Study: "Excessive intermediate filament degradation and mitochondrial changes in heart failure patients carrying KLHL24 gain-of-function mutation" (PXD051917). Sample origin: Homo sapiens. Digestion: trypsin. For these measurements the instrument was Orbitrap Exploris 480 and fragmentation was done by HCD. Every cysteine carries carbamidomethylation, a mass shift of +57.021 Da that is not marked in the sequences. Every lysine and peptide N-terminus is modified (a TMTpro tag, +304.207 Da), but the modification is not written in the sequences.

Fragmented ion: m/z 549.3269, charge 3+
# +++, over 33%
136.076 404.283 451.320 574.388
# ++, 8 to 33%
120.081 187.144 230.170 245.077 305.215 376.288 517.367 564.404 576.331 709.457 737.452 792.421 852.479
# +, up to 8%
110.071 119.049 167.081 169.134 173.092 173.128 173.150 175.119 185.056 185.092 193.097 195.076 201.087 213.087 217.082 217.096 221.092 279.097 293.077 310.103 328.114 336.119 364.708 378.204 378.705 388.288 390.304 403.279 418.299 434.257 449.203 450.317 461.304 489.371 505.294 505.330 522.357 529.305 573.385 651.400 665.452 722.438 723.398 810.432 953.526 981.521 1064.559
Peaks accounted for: {"451.320": "y1+ +K", "564.404": "y2+ +I", "665.452": "y3+ +T", "404.283": "b1+ +V", "517.367": "b2+ +L", "574.388": "b3+ +G", "737.452": "b4+ +Y", "852.479": "b5+ +D", "981.521": "b6+ +E", "1064.559": "b7-H2O+", "376.288": "a1+", "489.371": "a2+", "709.457": "a4+", "953.526": "a6+", "193.097": "int. GY-CO", "217.082": "int. DE-CO", "221.092": "int. GY", "245.077": "int. DE", "279.097": "int. YD", "336.119": "int. GYD", "449.203": "int. LGYD", "136.076": "immonium Y", "305.215": "whole tag"}
Proposed sequence: VLGYDETIK (near certain)
PTMs: only the fixed ones
Molecular formula: C63[13C]14H126N12[15N]4O22
Mass error: +0.3 ppm
Intensity explained: 69%
Backbone bonds with an ion: 8 of 8
Residues whose order the peaks leave open: none